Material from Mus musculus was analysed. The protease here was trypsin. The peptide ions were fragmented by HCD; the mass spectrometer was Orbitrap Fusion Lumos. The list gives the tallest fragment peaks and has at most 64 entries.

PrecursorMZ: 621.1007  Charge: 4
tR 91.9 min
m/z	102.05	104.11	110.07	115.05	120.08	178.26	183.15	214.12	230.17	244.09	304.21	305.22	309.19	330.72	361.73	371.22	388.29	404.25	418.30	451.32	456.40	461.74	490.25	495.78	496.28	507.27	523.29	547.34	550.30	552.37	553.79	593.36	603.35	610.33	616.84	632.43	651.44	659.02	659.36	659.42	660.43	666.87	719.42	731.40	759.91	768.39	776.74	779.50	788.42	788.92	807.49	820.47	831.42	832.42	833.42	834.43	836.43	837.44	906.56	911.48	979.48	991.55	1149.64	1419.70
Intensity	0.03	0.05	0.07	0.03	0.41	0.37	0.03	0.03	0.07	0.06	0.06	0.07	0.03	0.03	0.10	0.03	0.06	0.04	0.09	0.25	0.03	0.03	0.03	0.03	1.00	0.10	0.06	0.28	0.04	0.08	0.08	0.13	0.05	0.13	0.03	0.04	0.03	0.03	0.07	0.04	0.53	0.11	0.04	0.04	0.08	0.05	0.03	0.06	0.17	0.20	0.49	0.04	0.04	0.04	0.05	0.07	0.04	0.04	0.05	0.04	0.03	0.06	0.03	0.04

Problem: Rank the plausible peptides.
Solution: [+304.2071]-IELFVGGELIDPGDDRK[+304.2071], high

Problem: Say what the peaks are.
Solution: y1 at 451.32, y2^2 at 304.21, y3^2 at 361.73, y6 at 991.55, y6^2 at 496.28, y7^2 at 553.79, y8^2 at 610.33, y9^2 at 666.87, y10^2 at 731.40, y11^2 at 759.91, y12^2 at 788.42, b1 at 418.30, b2 at 547.34, b3 at 660.43, b4 at 807.49, b5 at 906.56, b8 at 1149.64, a3 at 632.43, a4 at 779.50, internal GG at 115.05, internal VGG at 214.12, internal GGE at 244.09, imm(E) at 102.05, imm(F) at 120.08, intact tag at 305.22, y12^2 M+1 at 788.92